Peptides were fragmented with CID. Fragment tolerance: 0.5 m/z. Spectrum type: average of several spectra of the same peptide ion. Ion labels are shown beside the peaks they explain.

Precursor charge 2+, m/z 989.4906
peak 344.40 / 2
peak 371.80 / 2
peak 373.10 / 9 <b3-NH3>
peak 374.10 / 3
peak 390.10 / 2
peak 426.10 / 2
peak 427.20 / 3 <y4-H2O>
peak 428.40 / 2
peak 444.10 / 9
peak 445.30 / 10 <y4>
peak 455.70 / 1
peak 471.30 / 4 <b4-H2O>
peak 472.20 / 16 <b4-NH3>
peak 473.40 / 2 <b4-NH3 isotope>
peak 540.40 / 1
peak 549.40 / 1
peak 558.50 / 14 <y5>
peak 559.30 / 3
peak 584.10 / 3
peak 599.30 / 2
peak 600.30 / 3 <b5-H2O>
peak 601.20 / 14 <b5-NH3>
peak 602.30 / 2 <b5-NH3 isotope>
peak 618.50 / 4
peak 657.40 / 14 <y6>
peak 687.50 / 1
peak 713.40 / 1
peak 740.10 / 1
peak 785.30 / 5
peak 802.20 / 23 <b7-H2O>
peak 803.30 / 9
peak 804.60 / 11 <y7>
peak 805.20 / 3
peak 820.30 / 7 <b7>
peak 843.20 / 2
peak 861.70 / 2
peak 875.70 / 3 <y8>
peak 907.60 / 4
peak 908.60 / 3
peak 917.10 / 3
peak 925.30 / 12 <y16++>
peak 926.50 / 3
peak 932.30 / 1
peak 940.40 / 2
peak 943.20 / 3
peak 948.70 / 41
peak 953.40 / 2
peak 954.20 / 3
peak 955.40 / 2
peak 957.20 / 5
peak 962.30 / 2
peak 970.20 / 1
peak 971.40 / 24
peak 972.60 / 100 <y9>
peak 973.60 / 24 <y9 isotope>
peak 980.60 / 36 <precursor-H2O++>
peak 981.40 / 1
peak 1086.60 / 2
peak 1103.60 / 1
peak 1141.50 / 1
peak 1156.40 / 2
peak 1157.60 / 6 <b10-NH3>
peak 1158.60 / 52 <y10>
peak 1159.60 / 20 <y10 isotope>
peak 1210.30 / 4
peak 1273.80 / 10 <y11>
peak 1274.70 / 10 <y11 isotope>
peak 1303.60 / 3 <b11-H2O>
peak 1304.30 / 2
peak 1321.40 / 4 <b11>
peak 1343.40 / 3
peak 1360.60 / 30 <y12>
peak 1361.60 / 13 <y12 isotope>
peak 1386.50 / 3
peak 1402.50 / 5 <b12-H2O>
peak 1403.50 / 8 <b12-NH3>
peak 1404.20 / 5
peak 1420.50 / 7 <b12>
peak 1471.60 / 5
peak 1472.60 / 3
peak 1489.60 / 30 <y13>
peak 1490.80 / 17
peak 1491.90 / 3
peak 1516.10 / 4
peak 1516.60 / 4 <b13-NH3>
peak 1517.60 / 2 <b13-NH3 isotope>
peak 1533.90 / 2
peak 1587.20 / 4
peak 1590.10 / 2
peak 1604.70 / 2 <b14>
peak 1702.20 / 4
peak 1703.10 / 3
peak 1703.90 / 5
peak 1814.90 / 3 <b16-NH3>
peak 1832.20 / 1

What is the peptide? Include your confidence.
QM[Oxidation]NVESDWPAFVIANLK
Estimated confidence: 99%

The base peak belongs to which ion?
The identity of the m/z 972.60 peak is y9: the last 9 residues (PAFVIANLK), charge 1+.